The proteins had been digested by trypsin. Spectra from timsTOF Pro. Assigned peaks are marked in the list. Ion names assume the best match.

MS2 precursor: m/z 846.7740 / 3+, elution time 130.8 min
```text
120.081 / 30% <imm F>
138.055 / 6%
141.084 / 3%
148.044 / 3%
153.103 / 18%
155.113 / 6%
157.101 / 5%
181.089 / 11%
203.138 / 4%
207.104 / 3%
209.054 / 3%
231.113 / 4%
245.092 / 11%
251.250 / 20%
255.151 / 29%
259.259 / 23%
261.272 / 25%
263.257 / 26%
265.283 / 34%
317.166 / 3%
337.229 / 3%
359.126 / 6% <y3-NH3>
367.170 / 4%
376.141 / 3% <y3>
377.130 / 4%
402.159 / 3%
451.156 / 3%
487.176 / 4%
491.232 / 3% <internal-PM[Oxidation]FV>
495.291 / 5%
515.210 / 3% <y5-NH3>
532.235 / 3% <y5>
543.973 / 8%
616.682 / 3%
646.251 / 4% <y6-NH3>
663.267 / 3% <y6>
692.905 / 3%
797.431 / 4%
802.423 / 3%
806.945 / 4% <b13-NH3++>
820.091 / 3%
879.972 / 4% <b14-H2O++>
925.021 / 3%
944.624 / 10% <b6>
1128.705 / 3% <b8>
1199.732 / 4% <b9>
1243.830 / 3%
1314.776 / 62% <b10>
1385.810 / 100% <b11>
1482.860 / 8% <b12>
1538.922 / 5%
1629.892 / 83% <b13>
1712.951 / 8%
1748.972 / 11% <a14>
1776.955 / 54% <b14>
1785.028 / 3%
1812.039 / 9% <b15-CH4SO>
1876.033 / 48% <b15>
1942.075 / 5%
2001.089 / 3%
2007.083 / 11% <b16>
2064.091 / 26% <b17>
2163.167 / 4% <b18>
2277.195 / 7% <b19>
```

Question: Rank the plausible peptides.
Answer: [TMTpro]-RVIISAPSADAPM[Oxidation]FVMGVNQD (good); or [TMTpro]-RVIISAPSADAP[Oxidation]MFVMGVNQD (speculative)